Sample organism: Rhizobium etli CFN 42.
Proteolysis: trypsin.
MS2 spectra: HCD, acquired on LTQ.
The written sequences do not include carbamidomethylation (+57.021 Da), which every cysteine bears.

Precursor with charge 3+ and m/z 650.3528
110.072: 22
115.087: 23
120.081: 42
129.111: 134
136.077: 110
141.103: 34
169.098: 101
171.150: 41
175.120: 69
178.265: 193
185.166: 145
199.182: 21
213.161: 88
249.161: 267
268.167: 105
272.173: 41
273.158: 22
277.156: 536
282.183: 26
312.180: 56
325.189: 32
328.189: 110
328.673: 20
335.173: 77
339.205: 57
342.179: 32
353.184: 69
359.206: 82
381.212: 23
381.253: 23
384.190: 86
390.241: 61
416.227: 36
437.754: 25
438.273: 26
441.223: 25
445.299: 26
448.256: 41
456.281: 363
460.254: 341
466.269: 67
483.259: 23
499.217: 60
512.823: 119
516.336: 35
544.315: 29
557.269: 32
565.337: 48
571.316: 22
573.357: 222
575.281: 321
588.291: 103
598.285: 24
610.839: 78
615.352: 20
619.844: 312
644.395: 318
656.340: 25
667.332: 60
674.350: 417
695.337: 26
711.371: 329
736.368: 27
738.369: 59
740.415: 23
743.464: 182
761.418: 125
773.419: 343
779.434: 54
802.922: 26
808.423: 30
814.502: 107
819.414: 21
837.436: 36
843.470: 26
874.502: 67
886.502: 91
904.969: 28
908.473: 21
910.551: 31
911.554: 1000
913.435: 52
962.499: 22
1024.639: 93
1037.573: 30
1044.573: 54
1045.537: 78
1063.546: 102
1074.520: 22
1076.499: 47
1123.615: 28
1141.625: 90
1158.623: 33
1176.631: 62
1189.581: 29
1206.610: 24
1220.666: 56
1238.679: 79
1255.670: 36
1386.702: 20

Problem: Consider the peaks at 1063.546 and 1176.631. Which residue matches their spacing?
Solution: The residue matching the gap of 113.085 is leucine or isoleucine (L/I), residue mass 113.084.

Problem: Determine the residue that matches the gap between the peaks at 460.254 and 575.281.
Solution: The residue mass of aspartate (D) is 115.027, which matches the gap of 115.027.

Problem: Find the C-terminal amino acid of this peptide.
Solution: R, arginine.

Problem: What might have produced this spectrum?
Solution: VLDPTGQPPGTIVVDTPSR
Confidence: 0.99

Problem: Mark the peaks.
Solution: {"y1": 175.120, "a2": 185.166, "b2": 213.161, "b3": 328.189, "y6-H2O²⁺": 328.673, "y3-NH3": 342.179, "internal PPGT": 353.184, "y3": 359.206, "internal PTGQ": 384.190, "y4": 460.254, "internal PPGTI": 466.269, "y5-H2O": 557.269, "internal PPGTIV": 565.337, "y11²⁺": 571.316, "y5": 575.281, "y12-H2O²⁺": 610.839, "y12²⁺": 619.844, "y6-H2O": 656.340, "y6": 674.350, "b7": 711.371, "y7": 773.419, "y16-NH3²⁺": 802.922, "b8": 808.423, "y8": 886.502, "b10": 962.499, "y10": 1044.573, "b11-H2O": 1045.537, "b11": 1063.546, "y11-H2O": 1123.615, "y11": 1141.625, "b12-H2O": 1158.623, "b12": 1176.631, "y12-H2O": 1220.666, "y12": 1238.679}

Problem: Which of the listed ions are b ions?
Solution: b2, b3, b7, b8, b10, b11 and b12.